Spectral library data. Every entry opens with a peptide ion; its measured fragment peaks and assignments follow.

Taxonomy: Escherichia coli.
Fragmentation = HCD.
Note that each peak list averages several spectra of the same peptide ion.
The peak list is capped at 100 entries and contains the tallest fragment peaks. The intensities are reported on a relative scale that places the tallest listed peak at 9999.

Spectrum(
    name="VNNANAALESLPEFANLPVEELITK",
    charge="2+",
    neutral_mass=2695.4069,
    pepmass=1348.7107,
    mz=[120.081,129.102,147.113,158.093,169.134,185.129,197.129,199.108,214.119,227.103,229.094,240.135,248.161,259.093,266.114,283.104,283.141,311.136,312.156,325.188,326.172,328.126,328.161,333.156,354.176,361.245,370.210,371.168,372.177,374.171,397.147,399.199,414.173,442.206,445.209,455.214,468.181,474.329,479.190,485.209,496.220,505.168,513.244,514.232,522.196,539.228,540.305,542.224,550.226,559.251,567.256,569.303,584.278,593.271,603.373,610.297,621.264,627.317,638.289,644.341,652.325,653.390,655.312,673.339,732.417,751.378,769.396,910.529,928.535,1041.626,1126.552,1155.671,1599.864],
    intensity=[795,964,1125,857,1894,887,1927,876,3447,3176,2632,861,2505,1047,881,1138,939,1500,928,787,3510,991,4160,1293,1467,1468,972,1760,2058,3335,1099,2242,1335,1056,2622,7841,1846,1839,1137,2710,1781,1200,1067,1589,1554,1742,2136,2413,1514,4807,3039,1974,2937,961,1608,1413,2107,1688,3159,3349,1092,1225,3681,2352,1684,1112,964,1137,9999,1568,1254,1112,3176],
    label=["imm. F","y1-H2O+","y1+","","","","","","b2+","","","","y2+","","","","","b3-NH3+","","int. NLP","int. PVE","","b3+","int. FAN","","y3+","int. NAAL","int. NANA","int. EEL","int. PEF","","b4+","int. NNAN","","int. PEFA","int. PVEE","","y4+","","","b5-NH3+","","b5+","","","","","","","int. PEFAN","b6-NH3+","","b6+","","y5+","","","a7+","b7-NH3+","","","","b7+","","y6+","b8-NH3+","","y8-H2O+","y8+","y9+","","y10+","y14+"]
)
Estimated probability: 99%

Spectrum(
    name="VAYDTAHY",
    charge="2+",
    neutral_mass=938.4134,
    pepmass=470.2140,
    mz=[120.081,127.087,129.102,130.086,133.061,136.076,138.067,143.118,143.131,147.113,155.082,156.077,166.061,169.134,171.113,171.128,175.119,178.061,181.108,182.082,183.149,185.165,186.123,192.078,195.088,197.129,199.182,207.112,209.104,211.145,228.113,228.173,230.113,231.119,235.108,243.134,246.181,249.099,251.104,267.111,269.123,270.110,273.136,279.099,280.146,292.142,296.198,301.129,302.508,306.121,310.150,319.140,324.130,333.214,347.164,350.137,355.140,357.183,362.138,371.137,380.148,380.197,390.177,396.152,397.184,407.169,425.174,426.183,433.173,443.195,462.234,465.174,491.226,504.215,515.324,522.217,542.240,543.231,559.287,560.245,561.258,566.758,570.228,588.241,599.317,606.251,607.265,616.308,631.290,659.283,713.357,728.361,751.313,758.338,769.316,822.346,840.354,841.372,842.447,916.446],
    intensity=[861,565,3999,2651,646,8398,673,8139,351,4614,600,1450,359,439,3029,269,1485,310,453,375,1843,337,252,330,1568,566,826,1341,1337,391,777,387,940,314,549,254,1349,390,525,819,257,311,771,640,1034,257,304,1841,306,487,1094,9999,1628,327,274,418,373,1728,702,360,676,266,1021,285,769,304,1220,463,580,300,314,277,1622,421,273,260,375,350,948,1964,359,255,252,2174,482,2442,586,1847,713,720,1672,677,271,469,2534,276,1821,431,284,737],
    label=["","","","","","imm. Y","","a2+","","","","","","","b2+","","","","","y1+","","","","","","","","","","","","","","","","","","","","","","","","","","int. TAH-H2O","","y2-H2O+","","","int. TAH","y2+","","","","int. AYD","","","int. YDT-H2O","","int. YDT","","y3+","","","","int. DTAH","int. DTAH iso1","","","","","y4+","","","","","","","","","","","y5-H2O+","","y5+","y5+ iso1","","","","","","","","y6+","y7-H2O+","y7+","","",""]
)
Estimated probability: 99%

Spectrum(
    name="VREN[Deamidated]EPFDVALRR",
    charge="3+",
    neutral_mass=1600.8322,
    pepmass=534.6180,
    mz=[112.087,115.087,116.071,120.081,127.086,129.065,129.102,130.086,136.076,142.097,143.117,147.113,155.081,157.060,157.108,157.133,158.092,159.076,169.097,171.113,173.128,175.119,183.149,185.128,185.164,186.123,187.071,187.107,187.144,193.097,197.128,199.071,199.107,200.139,201.123,204.134,211.143,213.123,213.159,215.102,215.139,216.098,217.133,218.150,221.092,221.128,227.102,228.133,235.119,239.150,244.092,245.164,256.176,258.145,258.172,260.196,272.172,307.708,329.181,333.177,357.215,360.154,363.673,385.218,403.229,427.276,434.222,444.303,458.309,463.209,487.283,498.314,500.246,515.340,542.797,551.802,556.253,557.265,597.381,601.292,609.318,614.408,629.287,656.335,658.336,669.333,673.838,712.334,712.414,714.366,723.374,729.435,732.376,770.387,803.440,807.446,847.402,859.477,867.437,988.436],
    intensity=[1818,1358,623,4627,667,511,5308,1116,4791,451,702,2046,547,444,483,675,593,1310,422,1852,1358,9999,1215,485,812,469,424,4878,626,5022,536,479,1575,878,1464,458,410,684,479,764,517,596,622,420,712,440,552,803,686,2668,468,668,981,4656,523,841,6058,8812,562,412,706,2317,525,509,963,1354,1184,984,1373,513,2805,2971,7464,1693,539,1717,783,1507,1225,1158,437,1146,9229,1568,434,1083,905,3036,1049,783,715,627,442,1270,645,1234,1653,530,888,7676],
    label=["imm. R-NH3","","","b2-NH3++","","","","","","","int. VA-CO","","","","y1-H2O+","int. AL-CO","y1-NH3+","","","int. VA","","y1+","","int. AL","","","","int. DV-CO","","","","","int. EP-CO","","","","","","","int. DV","","","","","","","int. EP","","","b2-NH3+","","","b2+","","y4++","","","y5++","","","","int. PFD","b6++","b3+","","y3-NH3+","","y3+","","","y8++","y4-NH3+","b4+","y4+","y9-H2O++","y9++","","","y5-NH3+","a5+","y10++","y5+","b5+","","","","y11++","","y6-NH3+","b12++","","y6+","","","","","","y7-NH3+","","b8+"]
)
Estimated probability: 99%

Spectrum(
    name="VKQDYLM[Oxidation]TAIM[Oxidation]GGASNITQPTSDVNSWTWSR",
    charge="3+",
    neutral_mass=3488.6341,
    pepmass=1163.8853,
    mz=[129.102,175.119,262.152,303.441,448.230,549.278,718.334,730.338,735.357,773.359,822.386,857.402,894.440,913.439,936.432,955.455,962.532,1035.492,1062.074,1066.516,1146.550,1150.539,1155.553,1179.592,1237.553,1435.658,1664.775,1665.755],
    intensity=[1604,1309,1475,5210,1366,2210,3857,904,1070,1199,1378,1190,1202,2055,2640,1181,2025,1517,2043,1408,1333,1227,1383,1726,1593,9999,1230,1340],
    label=["","y1+","y2+","","y3+","y4+","y12++","","y5+","y13-H2O++","y6+","","b7+","b17++","y7+","b18-NH3++","","y8+","","b9+","","y9+","","b10+","y10+","y12+","y14+","y14+ iso1"]
)
Estimated probability: 98%

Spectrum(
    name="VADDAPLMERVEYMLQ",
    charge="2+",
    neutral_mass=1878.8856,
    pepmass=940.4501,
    mz=[129.103,130.051,130.086,136.076,143.118,147.077,147.113,155.082,169.098,169.134,171.113,173.129,175.119,183.114,183.150,185.166,186.124,187.108,197.129,201.124,211.145,212.103,213.087,213.125,213.161,215.140,217.136,226.119,227.102,228.135,229.119,229.155,230.115,242.151,243.134,244.130,244.168,249.160,260.161,263.139,272.172,284.125,286.140,294.181,295.111,302.595,312.155,326.172,326.208,333.177,337.227,342.182,344.183,346.177,347.179,360.193,364.187,369.214,373.136,397.210,401.168,428.220,444.209,472.208,496.275,573.253,583.326,625.321,638.350,694.391,825.479,852.488,855.437,931.436,938.471,1018.507,1067.517,1098.534,1149.556,1193.582,1198.568,1212.612,1214.600,1262.634,1278.600,1298.641,1311.655,1314.655,1326.637,1391.663,1400.680,1401.697,1402.726,1408.700,1479.739,1489.705,1592.749,1620.751,1705.810,1733.832],
    intensity=[1811,3194,782,6895,1498,6485,1263,873,892,817,1993,949,826,715,1724,1002,1728,869,1513,1541,1629,1147,847,1372,915,2304,1541,1746,1032,685,890,5515,1862,821,1208,2494,448,1208,4086,633,1608,2082,1369,1227,1091,2027,538,734,9059,1128,787,1318,2456,1751,2408,1188,1350,496,2584,1632,1513,921,1266,1197,813,1346,1573,708,847,1052,2185,1001,1214,1135,796,1101,1499,1097,1245,2254,1767,1471,1156,1289,1260,1032,1087,1222,2447,1104,1897,2552,1743,9999,1025,1894,1549,2800,1300,1508],
    label=["","y1-NH3+","","imm. Y","a2+","y1+","","","","","b2+","","","","","","","","","","","","","","","","","","","","","","","y2-H2O+","y2-NH3+","","","","y2+","","","int. DAP","b3+","","","","","","","","","int. PLM","","","","","","","int. ADDA","int. DAPL","b4+","","a5+","b5+","","","","","","","","","","precursor-H2O++","y7+","","y8+","b10+","","","y9+","","","","","a12+","y10+","","b12+","y11-NH3+","","","","y11+","y12+","b13+","a14+","b14+","","b15+"]
)
Estimated probability: 99%